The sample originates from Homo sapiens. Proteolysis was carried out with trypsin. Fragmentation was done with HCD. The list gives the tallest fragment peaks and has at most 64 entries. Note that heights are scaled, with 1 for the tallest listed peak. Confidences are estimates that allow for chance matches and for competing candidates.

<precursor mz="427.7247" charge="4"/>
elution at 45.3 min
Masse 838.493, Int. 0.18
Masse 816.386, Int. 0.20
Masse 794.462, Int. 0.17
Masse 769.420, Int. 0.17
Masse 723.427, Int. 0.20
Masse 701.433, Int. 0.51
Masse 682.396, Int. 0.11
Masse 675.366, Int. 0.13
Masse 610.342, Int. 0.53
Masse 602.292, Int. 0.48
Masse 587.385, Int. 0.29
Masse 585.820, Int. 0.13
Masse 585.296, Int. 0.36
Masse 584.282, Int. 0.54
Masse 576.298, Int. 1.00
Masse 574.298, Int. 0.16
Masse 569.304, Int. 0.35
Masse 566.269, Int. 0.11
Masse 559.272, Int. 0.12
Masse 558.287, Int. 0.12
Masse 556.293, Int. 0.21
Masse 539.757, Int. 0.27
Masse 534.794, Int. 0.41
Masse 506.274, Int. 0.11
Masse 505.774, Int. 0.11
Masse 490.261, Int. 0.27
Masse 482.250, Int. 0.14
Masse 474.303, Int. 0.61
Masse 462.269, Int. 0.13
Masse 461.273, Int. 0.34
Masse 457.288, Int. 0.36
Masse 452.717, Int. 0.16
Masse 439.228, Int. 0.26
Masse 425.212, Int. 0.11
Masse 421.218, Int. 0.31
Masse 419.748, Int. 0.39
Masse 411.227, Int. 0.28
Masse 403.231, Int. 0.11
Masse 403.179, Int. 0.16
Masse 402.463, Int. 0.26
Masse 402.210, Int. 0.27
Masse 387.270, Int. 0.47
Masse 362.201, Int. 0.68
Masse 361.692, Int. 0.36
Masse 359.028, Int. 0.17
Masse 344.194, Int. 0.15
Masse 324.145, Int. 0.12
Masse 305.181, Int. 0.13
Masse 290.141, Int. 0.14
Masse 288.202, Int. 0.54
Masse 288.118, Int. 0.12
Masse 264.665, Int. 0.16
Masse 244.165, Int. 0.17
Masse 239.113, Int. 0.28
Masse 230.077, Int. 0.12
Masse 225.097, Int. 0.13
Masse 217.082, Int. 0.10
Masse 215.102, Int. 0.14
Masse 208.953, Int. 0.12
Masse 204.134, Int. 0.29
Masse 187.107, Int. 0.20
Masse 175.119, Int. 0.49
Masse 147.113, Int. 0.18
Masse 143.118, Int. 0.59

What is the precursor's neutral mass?
1706.870 Da [(m/z − 1.00728) × 4].

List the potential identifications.
  NSHSLTTEHNLSVLR	0.99

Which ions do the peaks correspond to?
474.303 y4 | 288.202 y2 | 701.433 y6 | 175.119 y1 | 387.270 y3 | 534.794 y9++ | 419.748 y7++ | 587.385 y5 | 439.228 internal HSLT | 838.493 y7 | 425.212 internal SHSL

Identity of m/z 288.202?
m/z 288.202 corresponds to y2, i.e. the last 2 residues (LR), charge 1+.